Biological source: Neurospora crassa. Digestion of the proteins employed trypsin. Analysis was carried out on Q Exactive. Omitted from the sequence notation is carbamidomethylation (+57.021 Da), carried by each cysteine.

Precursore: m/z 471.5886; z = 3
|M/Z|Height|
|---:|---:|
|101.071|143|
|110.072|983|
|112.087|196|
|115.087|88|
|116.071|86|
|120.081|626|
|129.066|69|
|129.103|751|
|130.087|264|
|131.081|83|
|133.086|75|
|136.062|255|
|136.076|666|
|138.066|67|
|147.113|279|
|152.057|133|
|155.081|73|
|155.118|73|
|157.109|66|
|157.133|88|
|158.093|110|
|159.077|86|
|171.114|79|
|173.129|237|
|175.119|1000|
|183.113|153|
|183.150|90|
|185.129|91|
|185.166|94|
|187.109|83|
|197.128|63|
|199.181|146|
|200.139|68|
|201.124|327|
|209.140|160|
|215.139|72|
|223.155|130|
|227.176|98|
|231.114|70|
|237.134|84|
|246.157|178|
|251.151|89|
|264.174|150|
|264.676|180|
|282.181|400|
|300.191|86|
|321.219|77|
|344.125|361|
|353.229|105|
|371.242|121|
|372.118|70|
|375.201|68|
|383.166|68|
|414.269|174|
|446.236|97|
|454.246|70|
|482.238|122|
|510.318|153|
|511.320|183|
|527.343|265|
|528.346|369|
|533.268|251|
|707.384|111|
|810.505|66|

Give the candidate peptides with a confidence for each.
- SASHVLATLSAEAR - 0.99

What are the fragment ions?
[(110.072, "immonium H"), (112.087, "immonium R-17"), (131.081, "a2"), (157.109, "y1-18"), (158.093, "y1-17"), (159.077, "b2"), (175.119, "y1"), (246.157, "y2"), (375.201, "y3"), (383.166, "b4"), (446.236, "y4"), (482.238, "b5"), (533.268, "y5")]